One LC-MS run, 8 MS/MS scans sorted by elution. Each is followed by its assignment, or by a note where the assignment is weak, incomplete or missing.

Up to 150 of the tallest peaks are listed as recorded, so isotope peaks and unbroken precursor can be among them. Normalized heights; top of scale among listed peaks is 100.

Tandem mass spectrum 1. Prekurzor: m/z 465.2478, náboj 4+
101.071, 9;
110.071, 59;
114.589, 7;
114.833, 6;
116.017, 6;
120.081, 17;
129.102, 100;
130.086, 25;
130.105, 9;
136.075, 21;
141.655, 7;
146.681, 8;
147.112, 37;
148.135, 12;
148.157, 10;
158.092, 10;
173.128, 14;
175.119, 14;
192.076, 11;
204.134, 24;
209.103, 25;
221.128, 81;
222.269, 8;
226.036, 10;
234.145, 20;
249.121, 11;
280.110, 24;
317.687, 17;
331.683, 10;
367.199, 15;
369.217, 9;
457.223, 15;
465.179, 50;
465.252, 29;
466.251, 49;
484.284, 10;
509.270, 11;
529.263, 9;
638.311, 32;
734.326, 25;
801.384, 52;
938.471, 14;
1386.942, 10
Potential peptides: not identified

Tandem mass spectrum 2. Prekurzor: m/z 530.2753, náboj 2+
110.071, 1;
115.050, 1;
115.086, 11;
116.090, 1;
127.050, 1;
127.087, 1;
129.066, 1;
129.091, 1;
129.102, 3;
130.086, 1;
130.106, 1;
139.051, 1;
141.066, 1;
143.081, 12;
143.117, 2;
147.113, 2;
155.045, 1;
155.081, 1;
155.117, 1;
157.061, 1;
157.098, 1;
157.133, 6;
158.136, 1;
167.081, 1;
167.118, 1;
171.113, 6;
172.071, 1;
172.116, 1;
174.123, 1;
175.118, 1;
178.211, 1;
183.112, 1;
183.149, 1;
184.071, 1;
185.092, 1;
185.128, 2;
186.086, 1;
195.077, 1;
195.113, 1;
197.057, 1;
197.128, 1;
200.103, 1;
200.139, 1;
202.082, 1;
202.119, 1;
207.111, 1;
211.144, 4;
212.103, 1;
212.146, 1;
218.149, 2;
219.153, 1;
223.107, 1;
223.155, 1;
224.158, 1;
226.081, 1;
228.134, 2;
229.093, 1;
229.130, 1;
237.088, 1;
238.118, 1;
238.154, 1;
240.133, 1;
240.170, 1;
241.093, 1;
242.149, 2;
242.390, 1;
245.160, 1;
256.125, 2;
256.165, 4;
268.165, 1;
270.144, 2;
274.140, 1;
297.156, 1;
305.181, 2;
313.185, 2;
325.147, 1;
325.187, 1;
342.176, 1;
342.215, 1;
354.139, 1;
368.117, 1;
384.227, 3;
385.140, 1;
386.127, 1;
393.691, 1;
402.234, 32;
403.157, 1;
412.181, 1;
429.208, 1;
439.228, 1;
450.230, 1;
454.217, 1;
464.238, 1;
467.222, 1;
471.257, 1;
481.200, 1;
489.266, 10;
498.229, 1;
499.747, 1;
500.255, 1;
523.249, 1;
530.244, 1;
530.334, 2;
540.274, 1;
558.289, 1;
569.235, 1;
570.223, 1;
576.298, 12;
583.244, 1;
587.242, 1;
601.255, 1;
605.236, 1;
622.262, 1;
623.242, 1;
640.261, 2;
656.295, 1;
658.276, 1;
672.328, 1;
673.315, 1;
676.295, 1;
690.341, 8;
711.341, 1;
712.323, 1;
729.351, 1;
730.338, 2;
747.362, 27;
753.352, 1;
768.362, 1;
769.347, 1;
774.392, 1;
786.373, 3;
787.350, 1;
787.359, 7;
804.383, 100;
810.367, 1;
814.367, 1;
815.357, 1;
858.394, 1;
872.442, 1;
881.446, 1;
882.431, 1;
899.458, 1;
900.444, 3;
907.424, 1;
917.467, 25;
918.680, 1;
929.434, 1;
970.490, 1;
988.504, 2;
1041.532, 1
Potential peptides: {"AALQDEKER": "favoured, 65%"}
Peak assignments: 175.118 (y1 +R) | 804.383 (y6) | 917.467 (y7 +L) | 988.504 (y8 +A) | 143.081 (b2 +AA) | 256.165 (b3 +L) | 384.227 (b4 +Q) | 786.373 (y6-H2O) | 787.359 (y6-NH3) | 393.691 (y6-H2O^2) | 899.458 (y7-H2O) | 900.444 (y7-NH3) | 450.230 (y7-H2O^2) | 970.490 (y8-H2O) | 238.154 (b3-H2O) | 115.086 (a2) | 157.133 (int AL-CO) | 185.128 (int AL) | 242.149 (int LQ) | 313.185 (int ALQ) | 116.090 (a2 M+1) | 158.136 (int AL-CO M+1)

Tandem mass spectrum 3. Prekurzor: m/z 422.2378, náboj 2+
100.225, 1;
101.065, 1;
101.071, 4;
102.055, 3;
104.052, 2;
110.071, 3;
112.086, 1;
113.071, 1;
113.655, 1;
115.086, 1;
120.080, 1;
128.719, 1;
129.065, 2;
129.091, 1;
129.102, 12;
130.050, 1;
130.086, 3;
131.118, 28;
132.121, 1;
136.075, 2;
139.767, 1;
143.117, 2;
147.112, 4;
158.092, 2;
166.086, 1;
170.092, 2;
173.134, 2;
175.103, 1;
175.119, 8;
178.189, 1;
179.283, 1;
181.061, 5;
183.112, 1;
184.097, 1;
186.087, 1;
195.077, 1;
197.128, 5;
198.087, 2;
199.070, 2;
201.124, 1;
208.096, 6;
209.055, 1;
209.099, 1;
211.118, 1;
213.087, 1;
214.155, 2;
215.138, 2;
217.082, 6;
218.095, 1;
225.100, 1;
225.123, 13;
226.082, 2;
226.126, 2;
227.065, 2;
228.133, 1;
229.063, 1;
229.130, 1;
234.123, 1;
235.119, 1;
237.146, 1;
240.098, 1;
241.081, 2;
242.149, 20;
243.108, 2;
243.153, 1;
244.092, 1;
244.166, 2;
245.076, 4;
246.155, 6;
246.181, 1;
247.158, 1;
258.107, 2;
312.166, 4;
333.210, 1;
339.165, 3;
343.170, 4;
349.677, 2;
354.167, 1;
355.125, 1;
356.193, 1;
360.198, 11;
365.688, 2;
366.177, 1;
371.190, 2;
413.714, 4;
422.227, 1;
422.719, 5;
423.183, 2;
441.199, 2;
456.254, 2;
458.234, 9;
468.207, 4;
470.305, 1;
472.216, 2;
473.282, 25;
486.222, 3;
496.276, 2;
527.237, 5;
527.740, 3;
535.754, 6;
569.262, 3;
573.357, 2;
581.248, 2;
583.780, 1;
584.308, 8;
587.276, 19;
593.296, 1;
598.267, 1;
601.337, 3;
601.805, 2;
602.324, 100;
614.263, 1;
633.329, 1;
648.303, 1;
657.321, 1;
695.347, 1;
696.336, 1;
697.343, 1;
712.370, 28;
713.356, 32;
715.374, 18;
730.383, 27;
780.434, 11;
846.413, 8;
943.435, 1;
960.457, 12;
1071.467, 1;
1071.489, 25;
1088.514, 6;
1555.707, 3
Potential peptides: {"LQELNAR": "probable, 95%"}
Intensity explained: 49%
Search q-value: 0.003
Peak assignments: 175.119 (y1 +R) | 246.155 (y2 +A) | 360.198 (y3 +N) | 473.282 (y4 +L) | 237.146 (y4^2) | 602.324 (y5 +E) | 730.383 (y6 +Q) | 242.149 (b2 +LQ) | 371.190 (b3 +E) | 158.092 (y1-NH3) | 229.130 (y2-NH3) | 343.170 (y3-NH3) | 456.254 (y4-NH3) | 584.308 (y5-H2O) | 712.370 (y6-H2O) | 713.356 (y6-NH3) | 225.123 (b2-NH3) | 354.167 (b3-NH3) | 214.155 (a2) | 186.087 (int NA) | 228.133 (int LN) | 240.098 (int QE-H2O) | 258.107 (int QE) | 101.071 (imm(Q)) | 102.055 (imm(E)) | 112.086 (imm(R-NH3)) | 226.126 (b2-NH3 M+1) | 243.153 (b2 M+1) | 247.158 (y2 M+1)

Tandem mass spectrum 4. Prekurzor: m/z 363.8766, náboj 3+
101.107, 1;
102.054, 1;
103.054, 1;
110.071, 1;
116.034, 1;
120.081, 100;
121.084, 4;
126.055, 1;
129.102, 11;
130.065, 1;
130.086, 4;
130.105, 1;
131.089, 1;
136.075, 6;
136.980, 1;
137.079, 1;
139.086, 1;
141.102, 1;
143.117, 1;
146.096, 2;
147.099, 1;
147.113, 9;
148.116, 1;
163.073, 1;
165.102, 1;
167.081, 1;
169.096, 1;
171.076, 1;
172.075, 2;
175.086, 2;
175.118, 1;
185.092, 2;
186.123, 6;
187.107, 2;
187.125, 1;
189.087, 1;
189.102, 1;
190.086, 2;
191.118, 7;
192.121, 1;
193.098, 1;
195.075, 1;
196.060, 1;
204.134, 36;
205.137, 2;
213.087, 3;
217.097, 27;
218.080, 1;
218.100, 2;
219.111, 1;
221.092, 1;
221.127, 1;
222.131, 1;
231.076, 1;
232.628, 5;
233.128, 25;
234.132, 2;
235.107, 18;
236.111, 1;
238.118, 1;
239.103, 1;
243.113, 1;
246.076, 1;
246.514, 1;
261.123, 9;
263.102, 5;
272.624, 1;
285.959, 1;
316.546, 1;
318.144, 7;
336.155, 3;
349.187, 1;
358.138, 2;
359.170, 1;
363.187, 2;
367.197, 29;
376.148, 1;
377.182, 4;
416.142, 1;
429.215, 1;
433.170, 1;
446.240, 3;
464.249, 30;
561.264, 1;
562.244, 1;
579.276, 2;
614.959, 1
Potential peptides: no peptide assigned

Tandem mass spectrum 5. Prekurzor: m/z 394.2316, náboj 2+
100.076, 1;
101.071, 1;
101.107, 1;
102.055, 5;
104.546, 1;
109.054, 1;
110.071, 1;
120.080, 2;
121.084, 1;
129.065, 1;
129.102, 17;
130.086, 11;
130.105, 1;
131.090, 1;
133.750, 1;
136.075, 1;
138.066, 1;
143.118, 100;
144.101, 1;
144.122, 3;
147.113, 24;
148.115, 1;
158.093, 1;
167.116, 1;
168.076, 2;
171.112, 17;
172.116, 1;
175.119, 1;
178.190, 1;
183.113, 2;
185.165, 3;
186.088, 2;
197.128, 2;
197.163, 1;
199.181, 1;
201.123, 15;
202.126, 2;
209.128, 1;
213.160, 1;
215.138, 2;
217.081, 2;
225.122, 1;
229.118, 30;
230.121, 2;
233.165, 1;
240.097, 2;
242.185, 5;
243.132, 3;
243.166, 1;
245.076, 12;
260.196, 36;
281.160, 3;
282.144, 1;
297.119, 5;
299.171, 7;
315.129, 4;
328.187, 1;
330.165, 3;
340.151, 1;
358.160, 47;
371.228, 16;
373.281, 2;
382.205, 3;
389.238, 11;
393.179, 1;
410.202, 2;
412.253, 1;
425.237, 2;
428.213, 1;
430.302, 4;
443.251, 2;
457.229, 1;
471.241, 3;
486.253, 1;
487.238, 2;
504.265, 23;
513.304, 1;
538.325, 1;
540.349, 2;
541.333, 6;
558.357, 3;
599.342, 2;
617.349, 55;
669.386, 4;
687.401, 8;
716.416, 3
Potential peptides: {"AVLDELK": "probable, 95%"}
Intensity explained: 83%
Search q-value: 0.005
Peak assignments: 147.113 (y1 +K) | 260.196 (y2 +L) | 389.238 (y3 +E) | 504.265 (y4 +D) | 617.349 (y5 +L) | 716.416 (y6 +V) | 171.112 (b2 +AV) | 129.102 (y1-H2O) | 130.086 (y1-NH3) | 242.185 (y2-H2O) | 371.228 (y3-H2O) | 486.253 (y4-H2O) | 487.238 (y4-NH3) | 599.342 (y5-H2O) | 143.118 (a2) | 185.165 (int VL-CO) | 201.123 (int LD-CO) | 213.160 (int VL) | 215.138 (int EL-CO) | 217.081 (int DE-CO) | 225.122 (int EL-H2O) | 229.118 (int LD) | 243.132 (int EL) | 245.076 (int DE) | 328.187 (int VLD) | 340.151 (int LDE-H2O) | 358.160 (int LDE) | 457.229 (int VLDE) | 471.241 (int LDEL) | 101.107 (imm(K)) | 102.055 (imm(E)) | 130.105 (y1-H2O M+1) | 131.090 (y1-NH3 M+1) | 144.122 (a2 M+1) | 148.115 (y1 M+1) | 172.116 (b2 M+1) | 202.126 (int LD-CO M+1) | 230.121 (int LD M+1)

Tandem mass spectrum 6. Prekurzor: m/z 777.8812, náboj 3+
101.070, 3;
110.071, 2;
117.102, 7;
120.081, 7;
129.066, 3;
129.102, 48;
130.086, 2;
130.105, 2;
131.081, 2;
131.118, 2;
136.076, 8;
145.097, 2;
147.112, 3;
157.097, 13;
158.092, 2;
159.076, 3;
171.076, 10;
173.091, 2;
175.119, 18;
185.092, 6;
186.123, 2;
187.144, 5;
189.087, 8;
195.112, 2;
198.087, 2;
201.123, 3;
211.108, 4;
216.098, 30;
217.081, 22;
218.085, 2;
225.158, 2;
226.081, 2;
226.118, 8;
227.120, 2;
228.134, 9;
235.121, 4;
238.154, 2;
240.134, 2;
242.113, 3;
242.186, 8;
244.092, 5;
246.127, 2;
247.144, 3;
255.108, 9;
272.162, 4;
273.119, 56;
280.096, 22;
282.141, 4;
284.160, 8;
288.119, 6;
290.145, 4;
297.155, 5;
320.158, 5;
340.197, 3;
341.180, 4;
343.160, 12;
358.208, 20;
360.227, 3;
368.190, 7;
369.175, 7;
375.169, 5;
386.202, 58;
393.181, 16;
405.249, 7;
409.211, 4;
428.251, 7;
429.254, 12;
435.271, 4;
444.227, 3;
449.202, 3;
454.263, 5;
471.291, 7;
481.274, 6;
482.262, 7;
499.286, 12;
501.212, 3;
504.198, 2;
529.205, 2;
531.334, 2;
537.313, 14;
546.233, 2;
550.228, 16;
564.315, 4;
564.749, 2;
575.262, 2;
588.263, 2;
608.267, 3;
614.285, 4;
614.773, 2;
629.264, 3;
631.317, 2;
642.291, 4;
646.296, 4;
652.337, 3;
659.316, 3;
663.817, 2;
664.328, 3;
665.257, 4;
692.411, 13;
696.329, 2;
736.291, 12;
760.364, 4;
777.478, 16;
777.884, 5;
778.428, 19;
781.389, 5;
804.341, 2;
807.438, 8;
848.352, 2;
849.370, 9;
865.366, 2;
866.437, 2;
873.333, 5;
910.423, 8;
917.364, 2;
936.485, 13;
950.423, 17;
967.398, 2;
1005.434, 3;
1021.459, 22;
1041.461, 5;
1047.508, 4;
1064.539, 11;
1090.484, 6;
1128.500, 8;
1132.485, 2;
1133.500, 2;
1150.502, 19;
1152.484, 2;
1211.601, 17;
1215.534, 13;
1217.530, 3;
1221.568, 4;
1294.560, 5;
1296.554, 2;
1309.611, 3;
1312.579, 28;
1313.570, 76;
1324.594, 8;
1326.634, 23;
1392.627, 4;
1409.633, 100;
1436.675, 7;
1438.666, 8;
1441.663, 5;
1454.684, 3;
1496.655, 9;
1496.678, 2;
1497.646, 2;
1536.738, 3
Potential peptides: no confident match

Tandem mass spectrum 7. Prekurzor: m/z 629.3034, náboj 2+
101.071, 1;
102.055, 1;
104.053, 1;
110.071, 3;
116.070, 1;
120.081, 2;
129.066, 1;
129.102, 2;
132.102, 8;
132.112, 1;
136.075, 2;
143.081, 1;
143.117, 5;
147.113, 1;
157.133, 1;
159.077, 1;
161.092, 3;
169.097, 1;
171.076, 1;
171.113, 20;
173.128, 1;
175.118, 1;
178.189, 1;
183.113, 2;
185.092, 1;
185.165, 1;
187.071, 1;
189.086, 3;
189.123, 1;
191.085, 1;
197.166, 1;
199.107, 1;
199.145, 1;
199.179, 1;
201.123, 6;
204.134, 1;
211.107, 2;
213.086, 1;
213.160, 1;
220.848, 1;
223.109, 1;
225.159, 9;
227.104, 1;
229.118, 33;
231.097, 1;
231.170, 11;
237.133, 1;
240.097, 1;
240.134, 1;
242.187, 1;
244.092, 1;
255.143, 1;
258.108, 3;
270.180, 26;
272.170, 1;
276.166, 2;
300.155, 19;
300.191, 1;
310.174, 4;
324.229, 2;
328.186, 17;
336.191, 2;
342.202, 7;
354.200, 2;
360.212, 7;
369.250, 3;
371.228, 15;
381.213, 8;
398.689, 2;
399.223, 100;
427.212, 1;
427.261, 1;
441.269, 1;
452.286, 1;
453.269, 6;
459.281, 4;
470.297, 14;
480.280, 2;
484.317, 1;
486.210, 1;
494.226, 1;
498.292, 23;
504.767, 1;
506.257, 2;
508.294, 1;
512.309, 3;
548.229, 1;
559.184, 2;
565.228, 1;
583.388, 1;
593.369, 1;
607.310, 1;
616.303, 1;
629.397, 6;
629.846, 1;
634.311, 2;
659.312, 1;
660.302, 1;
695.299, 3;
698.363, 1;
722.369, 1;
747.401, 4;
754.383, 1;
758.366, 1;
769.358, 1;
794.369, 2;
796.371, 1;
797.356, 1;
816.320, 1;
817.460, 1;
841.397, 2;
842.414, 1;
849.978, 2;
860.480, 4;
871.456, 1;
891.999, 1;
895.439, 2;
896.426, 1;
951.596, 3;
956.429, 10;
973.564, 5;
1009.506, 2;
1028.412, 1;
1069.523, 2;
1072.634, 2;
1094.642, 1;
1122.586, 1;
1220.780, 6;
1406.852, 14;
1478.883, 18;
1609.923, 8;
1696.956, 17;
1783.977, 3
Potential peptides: no reliable match

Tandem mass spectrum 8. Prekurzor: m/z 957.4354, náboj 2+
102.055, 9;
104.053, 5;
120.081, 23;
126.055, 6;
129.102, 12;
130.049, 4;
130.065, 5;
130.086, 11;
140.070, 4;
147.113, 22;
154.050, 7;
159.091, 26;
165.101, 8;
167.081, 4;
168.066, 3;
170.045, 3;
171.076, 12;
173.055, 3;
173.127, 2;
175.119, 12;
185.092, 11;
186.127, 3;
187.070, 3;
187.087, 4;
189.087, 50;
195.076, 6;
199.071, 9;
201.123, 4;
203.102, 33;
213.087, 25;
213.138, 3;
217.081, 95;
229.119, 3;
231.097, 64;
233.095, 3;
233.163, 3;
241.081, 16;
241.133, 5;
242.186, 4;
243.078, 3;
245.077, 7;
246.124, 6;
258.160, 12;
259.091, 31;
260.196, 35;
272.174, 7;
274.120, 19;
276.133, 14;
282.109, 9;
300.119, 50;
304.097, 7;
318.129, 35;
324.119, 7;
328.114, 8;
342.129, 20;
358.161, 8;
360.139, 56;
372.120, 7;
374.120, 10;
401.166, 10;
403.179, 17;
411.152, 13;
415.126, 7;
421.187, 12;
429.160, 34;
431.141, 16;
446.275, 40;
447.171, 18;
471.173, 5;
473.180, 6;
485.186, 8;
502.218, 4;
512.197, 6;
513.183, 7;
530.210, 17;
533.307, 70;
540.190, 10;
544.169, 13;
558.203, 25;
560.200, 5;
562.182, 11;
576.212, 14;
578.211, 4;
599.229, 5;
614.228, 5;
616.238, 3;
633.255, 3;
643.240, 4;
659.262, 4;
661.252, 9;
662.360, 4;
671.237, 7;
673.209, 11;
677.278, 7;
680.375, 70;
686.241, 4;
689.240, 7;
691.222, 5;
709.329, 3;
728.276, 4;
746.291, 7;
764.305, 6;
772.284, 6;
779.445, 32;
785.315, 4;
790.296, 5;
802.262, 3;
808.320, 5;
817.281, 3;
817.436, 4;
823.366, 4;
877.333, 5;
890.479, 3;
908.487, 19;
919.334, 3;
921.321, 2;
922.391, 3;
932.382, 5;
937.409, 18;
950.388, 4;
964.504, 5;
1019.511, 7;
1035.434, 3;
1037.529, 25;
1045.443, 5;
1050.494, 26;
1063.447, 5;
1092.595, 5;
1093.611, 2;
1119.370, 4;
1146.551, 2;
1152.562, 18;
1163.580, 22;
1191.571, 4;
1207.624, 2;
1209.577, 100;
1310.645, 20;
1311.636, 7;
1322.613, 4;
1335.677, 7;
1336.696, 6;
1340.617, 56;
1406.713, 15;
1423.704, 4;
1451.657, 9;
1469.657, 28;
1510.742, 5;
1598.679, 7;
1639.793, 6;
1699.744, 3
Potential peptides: no reliable match
Part of the spectrum fits: SETEEMGDEEVFSWLK, charge 2, m/z 958.42; its peaks: 147.113 (y1) | 217.081 (b2) | 260.196 (y2) | 318.129 (b3) | 446.275 (y3) | 447.171 (b4) | 533.307 (y4) | 576.212 (b5) | 680.375 (y5) | 779.445 (y6) | 908.487 (y7) | 1037.529 (y8) | 1152.562 (y9) | 1209.577 (y10) | 1340.617 (y11) | 1469.657 (y12) | 1699.744 (y14)

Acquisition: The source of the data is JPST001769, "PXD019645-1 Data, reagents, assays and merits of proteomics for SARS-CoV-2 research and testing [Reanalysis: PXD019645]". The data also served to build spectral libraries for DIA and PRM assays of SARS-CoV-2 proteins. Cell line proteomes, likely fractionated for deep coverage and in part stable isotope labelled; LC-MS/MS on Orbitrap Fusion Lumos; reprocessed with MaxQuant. Digested with trypsin. The mass spectrometer used for acquisition was Orbitrap Fusion Lumos.